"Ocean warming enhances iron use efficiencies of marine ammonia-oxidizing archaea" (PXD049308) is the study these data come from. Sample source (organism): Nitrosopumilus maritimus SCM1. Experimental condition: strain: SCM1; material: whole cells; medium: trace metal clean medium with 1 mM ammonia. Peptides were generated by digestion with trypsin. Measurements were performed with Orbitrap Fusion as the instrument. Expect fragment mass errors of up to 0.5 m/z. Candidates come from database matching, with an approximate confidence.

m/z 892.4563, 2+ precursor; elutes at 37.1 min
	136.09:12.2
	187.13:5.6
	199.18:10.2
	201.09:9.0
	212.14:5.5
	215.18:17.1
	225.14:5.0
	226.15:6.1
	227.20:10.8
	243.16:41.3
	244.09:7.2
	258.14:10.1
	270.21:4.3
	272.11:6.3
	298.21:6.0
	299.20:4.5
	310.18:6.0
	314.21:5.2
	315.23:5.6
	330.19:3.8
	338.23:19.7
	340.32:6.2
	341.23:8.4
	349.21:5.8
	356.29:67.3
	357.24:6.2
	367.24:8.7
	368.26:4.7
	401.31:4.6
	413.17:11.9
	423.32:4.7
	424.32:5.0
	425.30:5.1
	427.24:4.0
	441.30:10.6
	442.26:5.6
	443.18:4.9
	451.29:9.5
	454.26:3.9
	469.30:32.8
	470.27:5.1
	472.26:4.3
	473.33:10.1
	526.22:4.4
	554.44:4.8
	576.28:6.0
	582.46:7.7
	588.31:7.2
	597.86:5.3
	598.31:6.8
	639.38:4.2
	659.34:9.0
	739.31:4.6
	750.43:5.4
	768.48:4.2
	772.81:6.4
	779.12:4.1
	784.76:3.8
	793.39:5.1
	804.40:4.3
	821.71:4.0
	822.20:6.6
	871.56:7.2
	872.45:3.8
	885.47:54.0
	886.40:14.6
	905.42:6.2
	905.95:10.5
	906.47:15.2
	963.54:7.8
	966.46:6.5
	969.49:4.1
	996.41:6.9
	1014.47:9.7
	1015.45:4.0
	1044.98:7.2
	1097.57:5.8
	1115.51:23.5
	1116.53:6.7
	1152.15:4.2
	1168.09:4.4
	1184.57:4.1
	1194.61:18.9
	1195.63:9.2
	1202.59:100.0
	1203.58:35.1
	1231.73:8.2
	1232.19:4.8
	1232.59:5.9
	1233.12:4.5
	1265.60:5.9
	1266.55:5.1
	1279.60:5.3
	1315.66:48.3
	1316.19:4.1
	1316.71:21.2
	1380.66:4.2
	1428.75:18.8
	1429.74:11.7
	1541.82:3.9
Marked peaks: y2 at 310.18, y3 at 473.33, y4 at 588.31, y5 at 659.34, y7 at 885.47, y8 at 1014.47, y9 at 1115.51, y10 at 1202.59, y11 at 1315.66, y12 at 1428.75, y13 at 1541.82, b2 at 243.16, b3 at 356.29, b4 at 469.30, b5 at 582.46, y8-H2O at 996.41, y9-H2O at 1097.57, y10-H2O at 1184.57, b2-H2O at 225.14, b3-H2O at 338.23, b4-H2O at 451.29, a2 at 215.18, a4 at 441.30, a5 at 554.44, a8 at 871.56, imm(Y) at 136.09, b3 13C at 357.24, b4 13C at 470.27, y7 13C at 886.40, y8 13C at 1015.45, y9 13C at 1116.53, y10 13C at 1203.58, y12 13C at 1429.74
Candidates, best first: {"ELLLISTEPEADYYK": 0.99}
Modifications: none
Chemical formula: C82H126N16O28
Calculated mass: 1782.8927 Da
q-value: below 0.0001
Source protein: Roadblock/LAMTOR2 domain-containing protein (Nmar_1350, A9A2K7)
Neutral mass: 1782.898 Da